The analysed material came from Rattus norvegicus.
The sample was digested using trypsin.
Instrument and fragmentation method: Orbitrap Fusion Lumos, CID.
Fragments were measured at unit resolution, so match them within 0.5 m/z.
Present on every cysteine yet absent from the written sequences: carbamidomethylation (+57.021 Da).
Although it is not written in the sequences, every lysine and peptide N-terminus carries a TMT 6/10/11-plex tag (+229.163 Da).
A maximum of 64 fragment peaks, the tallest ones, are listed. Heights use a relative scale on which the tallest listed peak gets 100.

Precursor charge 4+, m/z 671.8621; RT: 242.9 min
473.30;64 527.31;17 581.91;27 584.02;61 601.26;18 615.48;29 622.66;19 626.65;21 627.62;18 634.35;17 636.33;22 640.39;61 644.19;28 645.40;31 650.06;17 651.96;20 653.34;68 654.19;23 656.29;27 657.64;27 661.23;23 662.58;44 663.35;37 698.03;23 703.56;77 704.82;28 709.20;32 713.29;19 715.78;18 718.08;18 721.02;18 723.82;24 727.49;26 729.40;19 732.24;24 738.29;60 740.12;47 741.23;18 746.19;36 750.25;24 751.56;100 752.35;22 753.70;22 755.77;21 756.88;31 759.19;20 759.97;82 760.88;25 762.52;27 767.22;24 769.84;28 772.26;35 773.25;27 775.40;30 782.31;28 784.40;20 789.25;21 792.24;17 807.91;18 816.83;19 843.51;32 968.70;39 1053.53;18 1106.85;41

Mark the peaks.
y2 = 473.30, b9(2+) = 640.39, b10(2+) = 698.03, y9(2+) = 703.56, y10(2+) = 759.97, b5 = 775.40, y11(2+) = 816.83, b12(2+) = 843.51, b14(2+) = 968.70, b7 = 1053.53, b16(2+) = 1106.85

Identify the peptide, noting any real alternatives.
VDFLAYDILDQYHIFEPK
Confidence: confident

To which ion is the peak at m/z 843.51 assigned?
The ion at m/z 843.51 is b12(2+), corresponding to the first 12 residues (VDFLAYDILDQY), charge 2+.